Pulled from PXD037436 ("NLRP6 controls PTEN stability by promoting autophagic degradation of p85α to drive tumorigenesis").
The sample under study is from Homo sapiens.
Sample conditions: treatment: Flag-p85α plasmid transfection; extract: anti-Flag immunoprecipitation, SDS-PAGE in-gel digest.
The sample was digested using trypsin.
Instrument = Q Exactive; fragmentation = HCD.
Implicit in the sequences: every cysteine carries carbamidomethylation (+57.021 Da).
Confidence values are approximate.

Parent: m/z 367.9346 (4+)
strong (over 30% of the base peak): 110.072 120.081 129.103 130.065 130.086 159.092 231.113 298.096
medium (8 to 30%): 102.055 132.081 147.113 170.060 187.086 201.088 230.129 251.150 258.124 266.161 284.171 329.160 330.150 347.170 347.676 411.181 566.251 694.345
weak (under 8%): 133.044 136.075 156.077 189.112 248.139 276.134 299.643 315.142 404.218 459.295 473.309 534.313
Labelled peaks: y1 = 147.113, y2 = 284.171, y4 = 534.313, y5 = 694.345, y5(2+) = 347.676, y6(2+) = 404.218, b2 = 276.134, b3 = 347.170, y1-H2O = 129.103, y1-NH3 = 130.086, y2-H2O = 266.161, b2-H2O = 258.124, b3-H2O = 329.160, a2 = 248.139, internal AE = 201.088, internal HL = 251.150, internal CH = 298.096, internal ICH = 411.181, imm. E = 102.055, imm. H = 110.072, imm. F = 120.081, imm. C(cam) = 133.044, imm. W = 159.092
Candidates, best first:
1. QFAEWICHLHK, probability 0.99
Backbone bonds with an ion: 7 of 10 | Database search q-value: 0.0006 | Species: Homo sapiens | Order not shown by the fragments: Q1-F2, E4-W5, H8-L9